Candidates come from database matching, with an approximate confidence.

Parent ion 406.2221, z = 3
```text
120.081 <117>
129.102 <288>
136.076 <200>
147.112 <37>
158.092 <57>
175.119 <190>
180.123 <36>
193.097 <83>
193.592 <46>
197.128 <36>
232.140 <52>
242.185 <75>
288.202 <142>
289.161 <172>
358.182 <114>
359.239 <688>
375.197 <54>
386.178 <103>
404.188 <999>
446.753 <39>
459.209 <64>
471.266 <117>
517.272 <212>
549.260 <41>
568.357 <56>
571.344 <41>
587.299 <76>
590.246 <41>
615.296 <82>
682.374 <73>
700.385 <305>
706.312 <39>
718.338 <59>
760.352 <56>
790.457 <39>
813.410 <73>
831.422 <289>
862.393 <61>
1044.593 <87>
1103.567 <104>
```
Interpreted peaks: 175.12 = y1 +R | 232.14 = y2 +G | 289.16 = y3 +G | 404.19 = y4 +S(+27.99) | 517.27 = y5 +L | 862.39 = y8 +SEE | 1103.57 = y10 +KL | 242.19 = b2 +LK | 571.34 = b5 +LSE | 700.39 = b6 +E | 158.09 = y1-NH3 | 386.18 = y4-H2O | 193.59 = y4-H2O++ | 682.37 = b6-H2O | 459.21 = internal LSEE
Possible sequences:
#1 LKLSEELS(+27.99)GGR (fairly high)
PTMs: formylation on S8
Elemental formula: C51H89N15O19
Calculated mass: 1215.6459 Da
Intensity explained: 47%
Bonds covered: 9 of 10
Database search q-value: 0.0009
Taxon: Mus musculus
Order taken from the database: S4-E5

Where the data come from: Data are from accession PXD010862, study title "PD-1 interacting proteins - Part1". Species sampled: Mus musculus. The study identifies proteins interacting with the coinhibitory receptor PD-1 in primary mouse CD4+ effector T cells by affinity purification of endogenously Twin-Strep-tagged PD-1 followed by mass spectrometry. Cells from PD-1-OST knock-in mice and from wild-type control mice were left unstimulated or treated with pervanadate for 2, 5 or 15 min, in three independent biological replicates. Recorded for this sample: material: CD4+ effector T cells; extract: Strep-Tactin affinity purification of PD-1 complexes. Protease for the digest: trypsin. The measurements were made on Orbitrap Fusion Lumos. Peaks come from MaxQuant's processed lists, in which most multiply charged fragments are given as 1+.